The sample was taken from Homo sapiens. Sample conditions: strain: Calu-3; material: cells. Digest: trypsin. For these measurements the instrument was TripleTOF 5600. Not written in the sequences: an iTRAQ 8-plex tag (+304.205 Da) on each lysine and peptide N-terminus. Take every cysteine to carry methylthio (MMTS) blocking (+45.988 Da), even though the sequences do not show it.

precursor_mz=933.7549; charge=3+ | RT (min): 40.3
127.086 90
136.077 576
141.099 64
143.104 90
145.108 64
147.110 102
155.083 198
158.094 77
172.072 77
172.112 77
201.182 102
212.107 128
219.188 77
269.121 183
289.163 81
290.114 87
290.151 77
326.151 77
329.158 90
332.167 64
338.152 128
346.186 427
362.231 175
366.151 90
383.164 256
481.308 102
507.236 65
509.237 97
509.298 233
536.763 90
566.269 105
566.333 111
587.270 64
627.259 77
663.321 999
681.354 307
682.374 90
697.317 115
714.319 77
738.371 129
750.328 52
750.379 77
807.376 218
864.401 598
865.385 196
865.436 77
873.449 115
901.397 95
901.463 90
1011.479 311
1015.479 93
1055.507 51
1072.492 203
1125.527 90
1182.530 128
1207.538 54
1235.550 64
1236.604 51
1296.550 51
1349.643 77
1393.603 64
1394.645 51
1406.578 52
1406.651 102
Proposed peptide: GFGDGYNGYGGGPGGGNFGGSPGYGGGR (confidence 0.99)
PTMs: only the fixed ones; Chemical formula: C115[13C]7H167N36[15N]O40; Intensity explained: 66%; Backbone bonds with an ion: 20 of 27; Protein: Heterogeneous nuclear ribonucleoproteins A2/B1 (HNRNPA2B1, P22626); Residues: 239-266
Peak annotations:
mz,ion
127.09,int. GP-CO
136.08,imm(Y)
155.08,int. GP
158.09,y1-NH3
172.07,int. NG
289.16,y3
329.16,y4-NH3
332.17,y7 2+
346.19,y4
362.23,b1
481.31,a2
509.24,y5
509.30,b2
566.27,y6
566.33,b3
663.32,y7
681.35,b4
697.32,y16 2+
738.37,b5
807.38,y9
864.40,y10
1011.48,y11
1015.48,b7
1072.49,b8
1125.53,y12
1182.53,y13
1235.55,b9
1296.55,y15
1393.60,y16
1406.65,b12